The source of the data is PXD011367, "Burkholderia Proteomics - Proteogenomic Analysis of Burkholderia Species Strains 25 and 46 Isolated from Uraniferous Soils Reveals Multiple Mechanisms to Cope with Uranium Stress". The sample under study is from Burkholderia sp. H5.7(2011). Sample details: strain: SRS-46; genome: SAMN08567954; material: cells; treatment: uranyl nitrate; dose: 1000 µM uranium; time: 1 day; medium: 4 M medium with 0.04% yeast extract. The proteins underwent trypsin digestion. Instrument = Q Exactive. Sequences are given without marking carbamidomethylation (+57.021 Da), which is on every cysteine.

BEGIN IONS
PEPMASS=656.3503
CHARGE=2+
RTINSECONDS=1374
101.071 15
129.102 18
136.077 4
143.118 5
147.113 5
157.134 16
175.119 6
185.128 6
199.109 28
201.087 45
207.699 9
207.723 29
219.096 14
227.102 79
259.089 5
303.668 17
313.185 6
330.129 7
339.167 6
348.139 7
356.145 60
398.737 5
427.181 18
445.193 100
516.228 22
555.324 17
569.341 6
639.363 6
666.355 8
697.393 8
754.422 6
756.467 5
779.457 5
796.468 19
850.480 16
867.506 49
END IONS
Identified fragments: 445.193 (y4) | 227.102 (internal PE) | 356.145 (internal PEE) | 867.506 (b8) | 201.087 (y2-H2O) | 199.109 (internal PE-CO) | 516.228 (y5) | 796.468 (b7) | 427.181 (y4-H2O) | 850.480 (b8-NH3) | 157.134 (a2) | 101.071 (imm(Q)) | 219.096 (y2) | 697.393 (b6) | 348.139 (y3) | 330.129 (y3-H2O) | 185.128 (b2) | 313.185 (b3) | 569.341 (b5) | 398.737 (b7(2+))
Proposed peptides:
1) LAQKQQVAPEEA | 0.99
PTMs: none | Formula: C56H94N16O20 | Bonds covered: 8 of 11 | Order not shown by the fragments: L1-A2, K4-Q5, E11-A12